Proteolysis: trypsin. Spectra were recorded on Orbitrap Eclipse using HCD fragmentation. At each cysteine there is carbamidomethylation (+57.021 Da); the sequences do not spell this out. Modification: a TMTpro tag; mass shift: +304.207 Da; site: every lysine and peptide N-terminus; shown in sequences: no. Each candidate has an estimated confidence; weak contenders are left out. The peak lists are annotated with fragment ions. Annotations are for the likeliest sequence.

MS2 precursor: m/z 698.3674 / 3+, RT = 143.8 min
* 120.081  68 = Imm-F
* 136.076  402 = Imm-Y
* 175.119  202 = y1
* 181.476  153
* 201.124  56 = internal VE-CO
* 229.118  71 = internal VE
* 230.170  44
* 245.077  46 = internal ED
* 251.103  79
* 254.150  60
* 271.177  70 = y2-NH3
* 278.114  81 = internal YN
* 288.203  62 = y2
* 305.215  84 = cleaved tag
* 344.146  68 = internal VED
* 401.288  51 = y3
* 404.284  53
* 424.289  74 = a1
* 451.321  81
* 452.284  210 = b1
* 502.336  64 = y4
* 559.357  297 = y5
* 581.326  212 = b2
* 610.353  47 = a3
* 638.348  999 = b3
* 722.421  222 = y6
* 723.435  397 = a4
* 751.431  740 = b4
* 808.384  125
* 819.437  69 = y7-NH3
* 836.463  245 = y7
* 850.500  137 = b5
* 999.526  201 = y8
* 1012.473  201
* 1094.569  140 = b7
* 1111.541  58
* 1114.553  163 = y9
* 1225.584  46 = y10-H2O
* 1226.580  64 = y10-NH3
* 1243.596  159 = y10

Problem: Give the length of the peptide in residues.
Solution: It contains 15 residues.

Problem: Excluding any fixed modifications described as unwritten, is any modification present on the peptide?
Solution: No modifications to list.

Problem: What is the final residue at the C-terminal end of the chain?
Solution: R, arginine.

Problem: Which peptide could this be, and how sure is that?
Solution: FEGIVEDYNYGTLLR (99%)

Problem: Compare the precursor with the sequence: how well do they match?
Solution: The m/z calculates to 698.3673, so the error is +0.1 ppm.

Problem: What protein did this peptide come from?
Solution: Protein PBDC1 (Pbdc1, Q9D0B6, Mus musculus), residues 108 to 122.